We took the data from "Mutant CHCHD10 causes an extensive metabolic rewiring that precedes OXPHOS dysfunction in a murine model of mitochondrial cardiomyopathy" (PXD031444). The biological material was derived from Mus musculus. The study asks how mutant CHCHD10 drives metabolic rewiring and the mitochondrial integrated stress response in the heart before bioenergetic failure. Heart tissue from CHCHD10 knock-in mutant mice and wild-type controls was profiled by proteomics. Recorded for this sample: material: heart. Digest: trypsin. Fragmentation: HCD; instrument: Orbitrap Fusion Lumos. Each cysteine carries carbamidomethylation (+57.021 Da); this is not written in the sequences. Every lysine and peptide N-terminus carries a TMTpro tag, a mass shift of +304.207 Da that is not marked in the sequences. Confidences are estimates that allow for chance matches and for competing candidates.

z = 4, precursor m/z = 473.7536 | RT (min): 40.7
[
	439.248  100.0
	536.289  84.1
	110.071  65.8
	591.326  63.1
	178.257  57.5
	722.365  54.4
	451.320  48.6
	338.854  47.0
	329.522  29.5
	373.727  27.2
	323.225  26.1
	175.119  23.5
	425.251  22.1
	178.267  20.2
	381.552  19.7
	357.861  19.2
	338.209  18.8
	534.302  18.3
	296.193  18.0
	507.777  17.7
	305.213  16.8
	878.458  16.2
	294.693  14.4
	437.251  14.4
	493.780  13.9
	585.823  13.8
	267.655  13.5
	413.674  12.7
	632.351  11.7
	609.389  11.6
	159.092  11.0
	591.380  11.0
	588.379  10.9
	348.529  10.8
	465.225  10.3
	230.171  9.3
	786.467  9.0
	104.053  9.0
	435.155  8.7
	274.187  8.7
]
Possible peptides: {"RVDAMHGVMGPYVR": "near certain, 99%"}
PTMs: only the fixed ones
Elemental formula: C76[13C]7H135N23[15N]2O21S2
Explained intensity: 62%
Bond coverage: 11 of 13
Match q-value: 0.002
Protein match: Phosphoglucomutase-like protein 5 (Pgm5, Q8BZF8)
Location: 226-239
Neutral mass: 1890.985 Da
Peak annotations:
[
	439.248  100.0 b5 2+
	536.289  84.1 b7 2+
	110.071  65.8 imm H
	591.326  63.1 y5
	178.257  57.5 ?
	722.365  54.4 y6
	451.320  48.6 ?
	338.854  47.0 b6 3+
	329.522  29.5 ?
	373.727  27.2 b4 2+
	323.225  26.1 ?
	175.119  23.5 y1
	425.251  22.1 ?
	178.267  20.2 ?
	381.552  19.7 ?
	357.861  19.2 b7 3+
	338.209  18.8 b3 2+
	534.302  18.3 y4
	296.193  18.0 ?
	507.777  17.7 b6 2+
	305.213  16.8 whole tag
	878.458  16.2 y8
	294.693  14.4 ?
	437.251  14.4 y3
	493.780  13.9 ?
	585.823  13.8 b8 2+
	267.655  13.5 y4 2+
	413.674  12.7 ?
	632.351  11.7 ?
	609.389  11.6 ?
	159.092  11.0 ?
	591.380  11.0 ?
	588.379  10.9 ?
	348.529  10.8 ?
	465.225  10.3 ?
	230.171  9.3 ?
	786.467  9.0 ?
	104.053  9.0 imm M
	435.155  8.7 ?
	274.187  8.7 y2
]